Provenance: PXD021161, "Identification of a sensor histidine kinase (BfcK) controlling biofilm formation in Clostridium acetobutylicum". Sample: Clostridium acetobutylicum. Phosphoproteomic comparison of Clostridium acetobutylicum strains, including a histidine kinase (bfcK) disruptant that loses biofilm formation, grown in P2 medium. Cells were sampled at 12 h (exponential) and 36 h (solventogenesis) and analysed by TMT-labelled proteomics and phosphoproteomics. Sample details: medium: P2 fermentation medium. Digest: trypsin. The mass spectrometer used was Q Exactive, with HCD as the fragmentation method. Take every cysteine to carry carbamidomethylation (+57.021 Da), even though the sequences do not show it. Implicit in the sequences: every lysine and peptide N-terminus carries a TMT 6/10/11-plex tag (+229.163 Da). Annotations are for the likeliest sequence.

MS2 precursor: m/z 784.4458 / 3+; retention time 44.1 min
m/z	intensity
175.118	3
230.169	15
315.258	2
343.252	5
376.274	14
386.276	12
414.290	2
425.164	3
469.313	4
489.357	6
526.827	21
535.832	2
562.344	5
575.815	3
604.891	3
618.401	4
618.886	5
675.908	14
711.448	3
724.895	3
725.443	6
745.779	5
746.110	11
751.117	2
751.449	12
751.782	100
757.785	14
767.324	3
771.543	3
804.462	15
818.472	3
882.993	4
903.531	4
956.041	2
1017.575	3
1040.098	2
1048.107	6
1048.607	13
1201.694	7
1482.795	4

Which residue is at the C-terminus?
Residue: lysine (K).

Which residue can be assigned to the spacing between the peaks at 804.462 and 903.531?
Delta = 99.069; match: valine (V) (residue mass 99.068).

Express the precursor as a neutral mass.
In daltons, 2350.316, from (m/z − 1.00728) × 3.

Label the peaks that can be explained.
y1 = 376.274, y2 = 489.357, y3 = 618.401, y5 = 804.462, y6 = 903.531, y7 = 1017.575, y9 = 1201.694, b1 = 343.252, b2 = 414.290, b3 = 771.543, b3^2 = 386.276, b6^2 = 575.815, b9^2 = 724.895, y12-H3PO4 = 1482.795, y14-H3PO4^2 = 956.041, b5-H3PO4^2 = 469.313, b6-H3PO4^2 = 526.827, b7-H3PO4^2 = 562.344, b8-H3PO4^2 = 618.886, b9-H3PO4^2 = 675.908, b10-H3PO4^2 = 725.443, b12-H3PO4^2 = 818.472, b13-H3PO4^2 = 882.993, a1 = 315.258, parent-H3PO4^3 = 751.782, tag ion = 230.169

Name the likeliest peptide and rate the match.
IAKPS[Phospho]DALNVGEEIK (firm)

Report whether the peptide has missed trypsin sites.
Count: 0.

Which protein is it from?
4-hydroxy-3-methylbut-2-enyl diphosphate reductase (ispH, Q97I09), residues 606 to 620.

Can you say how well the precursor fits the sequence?
Calculated m/z: 784.4445; error: +1.6 ppm.